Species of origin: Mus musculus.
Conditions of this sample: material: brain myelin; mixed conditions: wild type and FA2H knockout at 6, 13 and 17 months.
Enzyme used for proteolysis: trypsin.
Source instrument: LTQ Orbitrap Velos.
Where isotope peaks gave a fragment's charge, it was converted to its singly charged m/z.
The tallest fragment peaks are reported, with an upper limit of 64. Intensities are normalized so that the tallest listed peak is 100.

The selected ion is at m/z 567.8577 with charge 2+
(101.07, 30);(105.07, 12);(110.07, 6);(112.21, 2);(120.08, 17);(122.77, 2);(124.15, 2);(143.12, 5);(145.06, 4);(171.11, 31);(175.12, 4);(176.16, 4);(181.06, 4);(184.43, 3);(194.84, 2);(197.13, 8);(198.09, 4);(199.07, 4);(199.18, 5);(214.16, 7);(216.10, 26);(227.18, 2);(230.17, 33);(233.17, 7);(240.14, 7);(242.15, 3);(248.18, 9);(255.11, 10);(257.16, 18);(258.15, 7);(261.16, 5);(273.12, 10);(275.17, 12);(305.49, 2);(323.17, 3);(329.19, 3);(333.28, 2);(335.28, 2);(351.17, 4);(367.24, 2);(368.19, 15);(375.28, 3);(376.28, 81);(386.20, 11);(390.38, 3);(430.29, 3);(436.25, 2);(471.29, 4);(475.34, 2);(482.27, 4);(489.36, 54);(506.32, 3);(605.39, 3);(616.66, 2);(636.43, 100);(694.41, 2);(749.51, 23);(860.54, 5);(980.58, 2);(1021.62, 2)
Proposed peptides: {"LGSQIFIK[TMT6plex]": "99%"}
Mods: a TMT 6/10/11-plex tag on K8 | Monoisotopic mass: 1133.7011 Da | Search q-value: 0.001 | Observed mass: 1133.701 Da | Residues the ladder does not order: none
Fragment assignments:
(101.07, 30) <imm(Q)>;(105.07, 12) <none>;(110.07, 6) <none>;(112.21, 2) <none>;(120.08, 17) <imm(F)>;(122.77, 2) <none>;(124.15, 2) <none>;(143.12, 5) <a2>;(145.06, 4) <int. GS>;(171.11, 31) <b2>;(175.12, 4) <none>;(176.16, 4) <none>;(181.06, 4) <none>;(184.43, 3) <none>;(194.84, 2) <none>;(197.13, 8) <none>;(198.09, 4) <int. SQ-H2O>;(199.07, 4) <none>;(199.18, 5) <none>;(214.16, 7) <int. QI-CO>;(216.10, 26) <int. SQ>;(227.18, 2) <none>;(230.17, 33) <cleaved tag>;(233.17, 7) <int. IF-CO>;(240.14, 7) <b3-H2O>;(242.15, 3) <int. QI>;(248.18, 9) <none>;(255.11, 10) <int. GSQ-H2O>;(257.16, 18) <none>;(258.15, 7) <b3>;(261.16, 5) <int. IF>;(273.12, 10) <int. GSQ>;(275.17, 12) <none>;(305.49, 2) <none>;(323.17, 3) <none>;(329.19, 3) <none>;(333.28, 2) <none>;(335.28, 2) <none>;(351.17, 4) <none>;(367.24, 2) <none>;(368.19, 15) <b4-H2O>;(375.28, 3) <none>;(376.28, 81) <y1>;(386.20, 11) <b4>;(390.38, 3) <none>;(430.29, 3) <none>;(436.25, 2) <none>;(471.29, 4) <none>;(475.34, 2) <none>;(482.27, 4) <b5-NH3>;(489.36, 54) <y2>;(506.32, 3) <none>;(605.39, 3) <none>;(616.66, 2) <none>;(636.43, 100) <y3>;(694.41, 2) <none>;(749.51, 23) <y4>;(860.54, 5) <y5-NH3>;(980.58, 2) <none>;(1021.62, 2) <y7>